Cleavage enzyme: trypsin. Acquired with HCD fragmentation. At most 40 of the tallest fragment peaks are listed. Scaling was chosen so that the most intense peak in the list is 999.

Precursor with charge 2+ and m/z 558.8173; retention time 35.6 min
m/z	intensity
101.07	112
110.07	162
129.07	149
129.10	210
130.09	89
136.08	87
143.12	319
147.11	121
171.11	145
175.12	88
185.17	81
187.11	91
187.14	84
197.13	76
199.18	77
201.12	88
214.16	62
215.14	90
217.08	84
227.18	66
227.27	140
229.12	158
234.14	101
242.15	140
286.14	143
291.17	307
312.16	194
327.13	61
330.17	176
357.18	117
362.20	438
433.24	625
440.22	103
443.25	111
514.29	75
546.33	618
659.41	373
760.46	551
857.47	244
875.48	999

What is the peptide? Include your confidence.
AGIDTIIAAGSK
Match probability: 99%
Next best: -

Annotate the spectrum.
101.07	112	a2
110.07	162	none
129.07	149	b2
129.10	210	y1-H2O
130.09	89	y1-NH3
136.08	87	none
143.12	319	GI-CO internal
147.11	121	y1
171.11	145	GI internal
175.12	88	none
185.17	81	none
187.11	91	none
187.14	84	TI-CO internal
197.13	76	TI-H2O internal
199.18	77	II-CO internal
201.12	88	ID-CO internal
214.16	62	a3
215.14	90	TI internal
217.08	84	DT internal
227.18	66	II internal
227.27	140	none
229.12	158	ID internal
234.14	101	y2
242.15	140	b3
286.14	143	GID internal
291.17	307	y3
312.16	194	IDT-H2O internal
327.13	61	none
330.17	176	IDT internal
357.18	117	b4
362.20	438	y4
433.24	625	y5
440.22	103	b5-H2O
443.25	111	IDTI internal
514.29	75	y11-H2O++
546.33	618	y6
659.41	373	y7
760.46	551	y8
857.47	244	y9-H2O
875.48	999	y9

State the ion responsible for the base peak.
Peak m/z 875.48 -> y9: the last 9 residues (DTIIAAGSK), charge 1+.

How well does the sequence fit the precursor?
The expected m/z is 558.8166, making the error +1.3 ppm.

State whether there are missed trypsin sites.
None were missed.